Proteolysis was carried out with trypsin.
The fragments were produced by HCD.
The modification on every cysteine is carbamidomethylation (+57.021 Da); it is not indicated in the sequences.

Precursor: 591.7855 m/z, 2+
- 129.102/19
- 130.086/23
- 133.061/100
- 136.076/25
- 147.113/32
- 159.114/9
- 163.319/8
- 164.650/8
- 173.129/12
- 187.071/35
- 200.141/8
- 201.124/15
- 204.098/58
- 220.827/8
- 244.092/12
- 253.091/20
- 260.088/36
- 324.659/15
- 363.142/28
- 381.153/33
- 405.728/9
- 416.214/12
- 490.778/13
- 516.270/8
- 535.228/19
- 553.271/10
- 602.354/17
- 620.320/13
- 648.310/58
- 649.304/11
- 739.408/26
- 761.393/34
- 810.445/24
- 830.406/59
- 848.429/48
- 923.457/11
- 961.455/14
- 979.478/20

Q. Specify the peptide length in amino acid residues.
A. A total of 11 residues.

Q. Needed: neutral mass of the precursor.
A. Result 1181.556 Da; calc: (m/z − 1.00728) × 2.

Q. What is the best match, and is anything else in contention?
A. HDQPGLLSMAN
Assignment confidence: 0.99

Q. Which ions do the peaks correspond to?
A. 133.061: y(1), 173.129: internal-LS-CO, 187.071: y(2)-NH3, 201.124: internal-LS, 204.098: y(2), 244.092: internal-DQ, 253.091: b(2), 324.659: b(6)²⁺, 363.142: b(3)-H2O, 381.153: b(3), 535.228: b(5), 620.320: a(6), 648.310: b(6), 761.393: b(7), 848.429: b(8), 961.455: b(9)-H2O, 979.478: b(9)